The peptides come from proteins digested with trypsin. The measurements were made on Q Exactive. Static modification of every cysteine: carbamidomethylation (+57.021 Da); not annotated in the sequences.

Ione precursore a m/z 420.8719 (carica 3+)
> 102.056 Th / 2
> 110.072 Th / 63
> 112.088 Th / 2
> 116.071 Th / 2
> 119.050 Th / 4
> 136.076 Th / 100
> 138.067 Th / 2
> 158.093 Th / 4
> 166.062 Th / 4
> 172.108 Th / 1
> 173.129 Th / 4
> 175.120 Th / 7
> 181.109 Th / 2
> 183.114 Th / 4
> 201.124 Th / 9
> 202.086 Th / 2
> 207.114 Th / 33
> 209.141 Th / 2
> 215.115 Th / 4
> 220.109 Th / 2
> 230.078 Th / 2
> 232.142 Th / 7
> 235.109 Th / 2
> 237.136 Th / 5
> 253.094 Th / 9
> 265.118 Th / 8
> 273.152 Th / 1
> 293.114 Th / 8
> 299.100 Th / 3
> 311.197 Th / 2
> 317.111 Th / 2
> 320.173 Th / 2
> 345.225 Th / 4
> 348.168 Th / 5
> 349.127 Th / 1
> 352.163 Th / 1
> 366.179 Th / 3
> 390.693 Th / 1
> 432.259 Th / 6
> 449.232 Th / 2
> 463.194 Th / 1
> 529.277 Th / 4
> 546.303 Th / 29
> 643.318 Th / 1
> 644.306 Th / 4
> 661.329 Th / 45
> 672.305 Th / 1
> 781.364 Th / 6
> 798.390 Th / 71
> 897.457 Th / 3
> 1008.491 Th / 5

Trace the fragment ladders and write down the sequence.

The precursor sits at m/z 420.8719 with charge 3+, so the neutral mass is 1259.594 Da.

In the y series, reading runs from the C-terminus and begins at water plus a proton (19.018):
y1 175.120: +156.102 = R
y2 232.142: +57.022 = G
y3 345.225: +113.083 = L/I
y4 432.259: +87.034 = S
y5 546.303: +114.044 = N
y6 661.329: +115.026 = D
y7 798.390: +137.061 = H
y8 897.457: +99.067 = V
End of the y ladder to MH+: 363.14 = an unresolved gap

These steps get as far as (363.14 Da)VHDNSLGR, leaving the gaps open. L = Leu or Ile.

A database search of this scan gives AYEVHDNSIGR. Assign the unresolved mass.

The gap of 363.14 is AYE, calculated 363.143.
Total: 1259.589 Da calculated, 1259.594 Da from the precursor.

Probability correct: 99%
Peak identities: {"175.120": "y1+", "232.142": "y2+", "345.225": "y3+", "432.259": "y4+", "546.303": "y5+", "661.329": "y6+", "798.390": "y7+", "897.457": "y8+", "449.232": "y8++", "235.109": "b2+", "158.093": "y1-NH3+", "215.115": "y2-NH3+", "529.277": "y5-NH3+", "643.318": "y6-H2O+", "644.306": "y6-NH3+", "781.364": "y7-NH3+", "390.693": "y7-H2O++", "1008.491": "y9-H2O+", "207.114": "a2+", "173.129": "internal-SI-CO", "183.114": "internal-SI-H2O", "201.124": "internal-SI", "209.141": "internal-VH-CO", "230.078": "internal-DN", "237.136": "internal-VH", "253.094": "internal-HD", "265.118": "internal-YE-CO", "293.114": "internal-YE", "299.100": "internal-DNS-H2O", "317.111": "internal-DNS", "348.168": "internal-EVH-H2O", "352.163": "internal-VHD", "366.179": "internal-EVH", "102.056": "immonium E", "110.072": "immonium H", "112.088": "immonium R-NH3", "136.076": "immonium Y"}